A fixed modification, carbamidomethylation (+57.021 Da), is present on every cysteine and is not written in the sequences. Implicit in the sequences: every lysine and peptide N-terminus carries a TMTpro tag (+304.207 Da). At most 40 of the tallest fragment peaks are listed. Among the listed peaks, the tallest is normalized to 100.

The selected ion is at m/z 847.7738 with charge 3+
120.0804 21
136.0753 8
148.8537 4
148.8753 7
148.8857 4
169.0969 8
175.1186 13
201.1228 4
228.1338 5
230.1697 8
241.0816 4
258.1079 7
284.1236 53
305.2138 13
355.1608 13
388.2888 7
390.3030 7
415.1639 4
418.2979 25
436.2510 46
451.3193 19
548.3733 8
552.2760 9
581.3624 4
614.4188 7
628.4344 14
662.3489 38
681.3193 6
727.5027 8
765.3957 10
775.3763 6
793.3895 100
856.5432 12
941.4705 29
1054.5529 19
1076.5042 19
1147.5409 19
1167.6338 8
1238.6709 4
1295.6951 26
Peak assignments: 175.1186 y1 +R; 552.2760 y4 +DYV; 681.3193 y5 +E; 941.4705 y7 +FL; 1054.5529 y8 +L; 1167.6338 y9 +L; 1238.6709 y10 +A; 1295.6951 y11 +G; 436.2510 b1 +M; 662.3489 b3 +PE; 793.3895 b4 +M; 1076.5042 b7 +PAD; 1147.5409 b8 +A; 775.3763 b4-18; 765.3957 a4; 169.0969 int PA; 228.1338 int AVG; 258.1079 int ADA; 284.1236 int PAD; 355.1608 int PADA; 415.1639 int MPAD; 120.0804 imm. F; 136.0753 imm. Y; 305.2138 tag ion
Peptide call: MPEMPADAVGALLFLEDYVR (near certain, 99%)
PTMs: only the fixed ones; Formula: C109[13C]7H182N24[15N]2O33S2; Precursor mass error: +0.6 ppm; Matched intensity: 77%; Bond coverage: 13 of 19; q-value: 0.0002; From protein: WASH complex subunit 5 (Washc5, Q8C2E7); Neutral mass: 2540.300 Da; Order not shown by the fragments: P2-E3, P5-D7, F14-L15, D17-V19

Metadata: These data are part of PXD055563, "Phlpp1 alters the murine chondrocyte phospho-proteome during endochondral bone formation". This one is from Mus musculus. Conditions of this sample: material: chondrocytes; extract: total protein (unenriched); fraction: 08. Protein cleavage by trypsin. The instrument was Orbitrap Fusion Lumos.